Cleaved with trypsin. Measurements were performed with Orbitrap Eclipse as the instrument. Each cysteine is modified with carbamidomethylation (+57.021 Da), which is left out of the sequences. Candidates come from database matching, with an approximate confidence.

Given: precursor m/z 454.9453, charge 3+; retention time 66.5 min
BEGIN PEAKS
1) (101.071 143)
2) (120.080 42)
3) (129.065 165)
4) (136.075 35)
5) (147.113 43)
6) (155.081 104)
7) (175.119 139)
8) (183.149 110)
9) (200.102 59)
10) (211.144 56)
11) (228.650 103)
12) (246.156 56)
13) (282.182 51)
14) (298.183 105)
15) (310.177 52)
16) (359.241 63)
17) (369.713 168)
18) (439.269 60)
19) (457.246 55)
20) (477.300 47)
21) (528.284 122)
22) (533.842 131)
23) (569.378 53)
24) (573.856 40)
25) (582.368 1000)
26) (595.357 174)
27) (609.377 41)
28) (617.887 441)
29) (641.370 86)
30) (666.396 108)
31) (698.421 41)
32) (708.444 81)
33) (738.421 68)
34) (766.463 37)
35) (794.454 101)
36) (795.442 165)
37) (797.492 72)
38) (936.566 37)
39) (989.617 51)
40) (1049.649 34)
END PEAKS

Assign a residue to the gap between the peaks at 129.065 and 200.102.
The two peaks differ by 71.037; this matches alanine (A), residue mass 71.037.

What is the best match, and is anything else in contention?
GAAPLRVEIPLAR [firm, 99%]

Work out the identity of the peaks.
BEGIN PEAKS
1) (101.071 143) a2
2) (120.080 42) n/a
3) (129.065 165) b2
4) (136.075 35) n/a
5) (147.113 43) n/a
6) (155.081 104) n/a
7) (175.119 139) y1
8) (183.149 110) internal-PL-28
9) (200.102 59) b3
10) (211.144 56) internal-PL
11) (228.650 103) y4^2
12) (246.156 56) y2
13) (282.182 51) internal-APL
14) (298.183 105) n/a
15) (310.177 52) n/a
16) (359.241 63) y3
17) (369.713 168) n/a
18) (439.269 60) y4-17
19) (457.246 55) n/a
20) (477.300 47) y8^2
21) (528.284 122) n/a
22) (533.842 131) y9^2
23) (569.378 53) y5
24) (573.856 40) y10-17^2
25) (582.368 1000) y10^2
26) (595.357 174) internal-PLRVE
27) (609.377 41) y11-17^2
28) (617.887 441) y11^2
29) (641.370 86) n/a
30) (666.396 108) n/a
31) (698.421 41) y6
32) (708.444 81) internal-PLRVEI
33) (738.421 68) n/a
34) (766.463 37) a8
35) (794.454 101) b8
36) (795.442 165) n/a
37) (797.492 72) y7
38) (936.566 37) y8-17
39) (989.617 51) n/a
40) (1049.649 34) y9-17
END PEAKS

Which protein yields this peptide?
RNA recognition motif-containing protein (TGME49_217540, A0A125YG07), residues 83 to 95.

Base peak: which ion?
m/z 582.368 = y10^2; the last 10 residues (PLRVEIPLAR), charge 2+.

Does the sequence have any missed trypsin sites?
The enzyme failed to cut after R6, giving a count of 1.

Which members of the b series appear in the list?
b2, b3 and b8.